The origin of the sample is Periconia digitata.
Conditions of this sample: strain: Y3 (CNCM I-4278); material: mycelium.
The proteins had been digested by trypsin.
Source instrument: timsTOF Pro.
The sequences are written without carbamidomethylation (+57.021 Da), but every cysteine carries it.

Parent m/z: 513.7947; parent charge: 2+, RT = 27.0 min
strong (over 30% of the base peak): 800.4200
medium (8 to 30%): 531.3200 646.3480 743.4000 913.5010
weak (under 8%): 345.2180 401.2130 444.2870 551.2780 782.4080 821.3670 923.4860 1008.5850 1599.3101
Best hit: LIGPDSVIGR - 99%
Monoisotopic mass: 1025.5869 Da | Precursor mass error: -11.8 ppm | Explained intensity: 94% | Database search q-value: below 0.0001 | Neutral mass: 1025.575 Da | Order not shown by the fragments: I8-R10
Assignments: 345.2180 y3, 444.2870 y4, 531.3200 y5, 646.3480 y6, 743.4000 y7, 800.4200 y8, 913.5010 y9, 782.4080 y8-18